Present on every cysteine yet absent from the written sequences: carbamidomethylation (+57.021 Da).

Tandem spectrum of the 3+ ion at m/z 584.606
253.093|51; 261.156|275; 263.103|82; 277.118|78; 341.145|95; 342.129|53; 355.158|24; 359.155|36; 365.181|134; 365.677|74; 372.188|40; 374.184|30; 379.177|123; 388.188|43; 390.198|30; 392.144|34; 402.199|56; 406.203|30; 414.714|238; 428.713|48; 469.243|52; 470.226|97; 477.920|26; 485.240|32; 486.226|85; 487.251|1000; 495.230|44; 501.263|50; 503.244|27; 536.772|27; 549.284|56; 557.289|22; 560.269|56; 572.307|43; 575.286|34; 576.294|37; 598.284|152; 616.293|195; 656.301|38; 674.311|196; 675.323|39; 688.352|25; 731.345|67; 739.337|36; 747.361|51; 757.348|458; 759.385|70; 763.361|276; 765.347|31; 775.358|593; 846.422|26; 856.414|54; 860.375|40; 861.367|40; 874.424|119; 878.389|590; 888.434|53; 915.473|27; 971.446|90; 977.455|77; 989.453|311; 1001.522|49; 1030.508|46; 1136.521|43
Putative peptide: KGTDTGGGTVDFEPENK, 99%
Calculated monoisotopic mass: 1750.8010 Da | Bond coverage: 11 of 16 | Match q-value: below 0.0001 | Measured neutral mass: 1750.796 Da | Order not shown by the fragments: K1-D4, N16-K17
Annotated peaks:
m/z 487.25: y4
m/z 775.36: b9
m/z 878.39: y7
m/z 757.35: b9-H2O
m/z 989.45: b11
m/z 763.36: y6
m/z 261.16: y2
m/z 674.31: b8
m/z 616.29: y5
m/z 598.28: y5-H2O
m/z 379.18: b9-H2O^2
m/z 874.42: b10
m/z 470.23: y4-NH3
m/z 341.15: int. PEN
m/z 971.45: b11-H2O
m/z 263.10: int. DF
m/z 277.12: int. FE
m/z 977.46: y8
m/z 560.27: b6
m/z 402.20: b4
m/z 856.41: b10-H2O
m/z 469.24: y4-H2O
m/z 747.36: a9
m/z 428.71: b10-H2O^2
m/z 495.23: b11^2
m/z 1136.52: b12
m/z 860.38: y7-H2O
m/z 372.19: y3-H2O
m/z 861.37: y7-NH3
m/z 656.30: b8-H2O
m/z 392.14: int. DFE
m/z 485.24: b5-H2O
m/z 390.20: y3
m/z 503.24: b5

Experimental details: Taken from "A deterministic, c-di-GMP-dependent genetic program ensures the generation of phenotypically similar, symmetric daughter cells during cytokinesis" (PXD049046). Organism(s): Myxococcus xanthus. The sample: material: cells; treatment: biotin 100 µM and cephalexin 35 µg/ml; time: 4 h; medium: 1% CTT liquid medium; extract: streptavidin enrichment of biotinylated proteins, on-bead tryptic digest. Proteins were cut into peptides with trypsin. Instrument and fragmentation method: Orbitrap Exploris 480, HCD.